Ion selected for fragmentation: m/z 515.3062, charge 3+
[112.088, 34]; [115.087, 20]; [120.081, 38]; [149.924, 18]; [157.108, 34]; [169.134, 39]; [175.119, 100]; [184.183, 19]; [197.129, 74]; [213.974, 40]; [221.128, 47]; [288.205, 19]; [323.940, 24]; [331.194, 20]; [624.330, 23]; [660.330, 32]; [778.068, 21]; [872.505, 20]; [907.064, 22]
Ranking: {"RRDLGGLIFIDLR": "good, 90%"}
PTMs: none | Elemental formula: C69H118N22O18 | Precursor error: -1.7 ppm | Cleavages seen: 3 of 12 | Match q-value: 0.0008 | Neutral mass: 1542.897 Da | Order not shown by the fragments: D3-D11
What each peak is: 175.119 = y1 | 120.081 = Imm-F | 157.108 = b2^2+ | 112.088 = Imm-R-NH3 | 288.205 = y2

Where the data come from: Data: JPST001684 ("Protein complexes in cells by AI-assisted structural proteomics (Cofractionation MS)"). The sample was taken from Bacillus subtilis subsp. subtilis str. 168. Sample details: strain: 168. Enzymatic digestion was performed using trypsin. Instrument: Q Exactive.